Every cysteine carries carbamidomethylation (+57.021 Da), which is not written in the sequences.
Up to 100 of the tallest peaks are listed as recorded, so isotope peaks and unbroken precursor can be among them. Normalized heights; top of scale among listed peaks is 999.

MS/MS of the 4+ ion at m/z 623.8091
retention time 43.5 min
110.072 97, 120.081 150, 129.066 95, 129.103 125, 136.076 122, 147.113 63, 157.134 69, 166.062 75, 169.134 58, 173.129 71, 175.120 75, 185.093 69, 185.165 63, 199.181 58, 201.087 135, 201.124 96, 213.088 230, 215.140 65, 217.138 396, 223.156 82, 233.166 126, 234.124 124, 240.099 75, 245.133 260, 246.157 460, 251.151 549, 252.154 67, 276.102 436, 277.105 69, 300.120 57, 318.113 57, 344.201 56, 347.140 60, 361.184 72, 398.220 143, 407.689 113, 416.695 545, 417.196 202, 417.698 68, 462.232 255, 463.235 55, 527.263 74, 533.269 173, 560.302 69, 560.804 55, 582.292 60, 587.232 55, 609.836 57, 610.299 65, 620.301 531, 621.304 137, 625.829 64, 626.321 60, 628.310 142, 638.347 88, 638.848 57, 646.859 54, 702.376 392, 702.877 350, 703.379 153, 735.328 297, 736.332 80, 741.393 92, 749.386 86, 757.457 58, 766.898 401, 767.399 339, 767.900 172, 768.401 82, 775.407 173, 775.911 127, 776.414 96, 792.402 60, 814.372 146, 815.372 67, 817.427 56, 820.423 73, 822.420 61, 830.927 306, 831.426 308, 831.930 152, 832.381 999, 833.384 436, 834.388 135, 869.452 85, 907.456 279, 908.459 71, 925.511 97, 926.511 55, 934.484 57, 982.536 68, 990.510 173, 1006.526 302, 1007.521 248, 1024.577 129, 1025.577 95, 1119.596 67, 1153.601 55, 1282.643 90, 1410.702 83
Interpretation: LHFETLQLHVGQEQPDSATDAR (prob. 0.99)
Mods: none | Formula: C107H166N32O37 | Calculated monoisotopic mass: 2491.2092 Da | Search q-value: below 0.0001 | Measured neutral mass: 2491.207 Da
Interpreted peaks: 110.072 = immonium H; 120.081 = immonium F; 175.120 = y1; 185.093 = int. PD-28; 213.088 = int. PD; 215.140 = int. TL; 223.156 = a2; 246.157 = y2; 251.151 = b2; 252.154 = b2 isotope; 300.120 = int. PDS; 361.184 = y3; 398.220 = b3; 407.689 = y8-18^2; 416.695 = y8^2; 417.196 = y8^2 isotope; 417.698 = y8^2 2nd isotope; 462.232 = y4; 463.235 = y4 isotope; 527.263 = b4; 533.269 = y5; 560.302 = b9^2; 560.804 = b9^2 isotope; 587.232 = int. PDSATD; 609.836 = b10^2; 610.299 = b5-18; 620.301 = y6; 621.304 = y6 isotope; 628.310 = b5; 638.347 = b11^2; 638.848 = b11^2 isotope; 702.376 = b12^2; 702.877 = b12^2 isotope; 703.379 = b12^2 2nd isotope; 735.328 = y7; 736.332 = y7 isotope; 741.393 = b6; 766.898 = b13^2; 767.399 = b13^2 isotope; 767.900 = b13^2 2nd isotope; 768.401 = b13^2 3rd isotope; 814.372 = y8-18; 815.372 = y8-18 isotope; 822.420 = b14-17^2; 830.927 = b14^2; 831.426 = b14^2 isotope; 831.930 = b14^2 2nd isotope; 832.381 = y8; 833.384 = y8 isotope; 834.388 = y8 2nd isotope; 869.452 = b7; 982.536 = b8; 1119.596 = b9

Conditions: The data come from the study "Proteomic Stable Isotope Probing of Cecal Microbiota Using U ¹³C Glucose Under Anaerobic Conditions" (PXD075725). Proteins extracted from anaerobic cultures, FASP trypsin digestion (30 kDa filters), desalted; 1 µg peptides on XSelect CSH C18 nanoLC, 90 min gradient, Orbitrap Fusion DDA, HCD MS2 at 30,000 resolution, 5 m/z isolation window. The proteins had been digested by trypsin. Run on Orbitrap Fusion Lumos, fragmented with HCD.